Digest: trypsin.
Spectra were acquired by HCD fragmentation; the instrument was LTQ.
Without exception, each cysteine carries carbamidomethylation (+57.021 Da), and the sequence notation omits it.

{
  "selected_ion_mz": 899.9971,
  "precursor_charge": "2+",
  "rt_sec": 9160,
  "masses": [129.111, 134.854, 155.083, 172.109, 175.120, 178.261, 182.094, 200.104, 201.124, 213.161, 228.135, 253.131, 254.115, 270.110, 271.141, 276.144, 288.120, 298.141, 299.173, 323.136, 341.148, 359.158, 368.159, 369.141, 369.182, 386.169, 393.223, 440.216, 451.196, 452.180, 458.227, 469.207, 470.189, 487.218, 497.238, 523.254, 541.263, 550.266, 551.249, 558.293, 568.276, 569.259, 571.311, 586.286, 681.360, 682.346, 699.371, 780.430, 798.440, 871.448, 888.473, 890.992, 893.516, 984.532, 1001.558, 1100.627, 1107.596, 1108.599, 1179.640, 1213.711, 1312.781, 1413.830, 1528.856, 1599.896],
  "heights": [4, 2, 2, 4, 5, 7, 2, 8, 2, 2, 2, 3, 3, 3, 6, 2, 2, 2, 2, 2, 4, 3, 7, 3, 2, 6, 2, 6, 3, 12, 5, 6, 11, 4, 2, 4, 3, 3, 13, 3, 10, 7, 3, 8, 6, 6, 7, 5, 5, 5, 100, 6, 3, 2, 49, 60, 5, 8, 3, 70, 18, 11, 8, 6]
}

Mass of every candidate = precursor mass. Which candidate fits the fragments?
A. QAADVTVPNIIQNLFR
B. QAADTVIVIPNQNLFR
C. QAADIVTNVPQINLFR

QAADTVIVIPNQNLFR, option B.

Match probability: 99%
Labelled peaks: 172.109 = a2, 175.120 = y1, 182.094 = b2-H2O, 200.104 = b2, 201.124 = int(TV), 213.161 = int(VI), 228.135 = int(NL), 253.131 = b3-H2O, 254.115 = b3-NH3, 270.110 = int(ADT-H2O), 271.141 = b3, 288.120 = int(ADT), 359.158 = int(AADT), 368.159 = b4-H2O, 369.141 = b4-NH3, 386.169 = b4, 469.207 = b5-H2O, 470.189 = b5-NH3, 487.218 = b5, 558.293 = a6, 568.276 = b6-H2O, 569.259 = b6-NH3, 586.286 = b6, 681.360 = b7-H2O, 682.346 = b7-NH3, 699.371 = b7, 780.430 = b8-H2O, 798.440 = b8, 871.448 = y7-NH3, 888.473 = y7, 890.992 = precursor-H2O 2+, 893.516 = b9-H2O, 984.532 = y8-NH3, 1001.558 = y8, 1100.627 = y9, 1213.711 = y10, 1312.781 = y11, 1413.830 = y12, 1528.856 = y13, 1599.896 = y14